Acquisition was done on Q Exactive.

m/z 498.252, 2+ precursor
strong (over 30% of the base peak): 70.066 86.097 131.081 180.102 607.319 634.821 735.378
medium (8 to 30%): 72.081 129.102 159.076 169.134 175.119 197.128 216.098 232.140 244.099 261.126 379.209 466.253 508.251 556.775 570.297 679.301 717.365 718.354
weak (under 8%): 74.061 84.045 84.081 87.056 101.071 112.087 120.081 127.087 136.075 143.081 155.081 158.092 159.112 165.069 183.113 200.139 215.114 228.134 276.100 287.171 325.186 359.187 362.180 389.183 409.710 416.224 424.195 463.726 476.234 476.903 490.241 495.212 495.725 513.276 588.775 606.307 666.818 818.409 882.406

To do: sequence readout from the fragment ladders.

A precursor at m/z 498.252 with charge 2+ means a neutral mass of 994.489 Da.

Here is the y series, read from the C-terminus and starting from water plus a proton (19.018):
y1 175.119: +156.101 = R
y2 232.140: +57.021 = G
y3 379.209: +147.069 = F
y4 508.251: +129.042 = E
y5 607.319: +99.068 = V
y6 735.378: +128.059 = Q
y7 882.406: +147.028 = M(+15.99)
Step from the last y ion to MH+: 113.09 = L/I

b fragments, read from the N-terminus, starting with one proton (1.007):
b2 261.126: +260.119 = a gap that could be L/I + M(+15.99), or P + Y
b3 389.183: +128.057 = Q

The match is the peptide LM[+15.9949]QVEFGR. Its calculated mass is 994.491 Da. The ladders do not distinguish L from I.

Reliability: 0.99
Annotation: 175.119 is y1, 232.140 is y2, 379.209 is y3, 508.251 is y4, 607.319 is y5, 735.378 is y6, 882.406 is y7, 261.126 is b2, 389.183 is b3, 158.092 is y1-NH3, 215.114 is y2-NH3, 362.180 is y3-NH3, 490.241 is y4-H2O, 717.365 is y6-H2O, 718.354 is y6-NH3, 359.187 is y6-H2O^2, 818.409 is y7-CH4SO, 197.128 is b2-CH4SO, 325.186 is b3-CH4SO, 466.253 is p-CH4SO^2, 72.081 is immonium V, 84.045 is immonium E-H2O, 86.097 is immonium L/I, 101.071 is immonium Q, 112.087 is immonium R-NH3, 120.081 is immonium F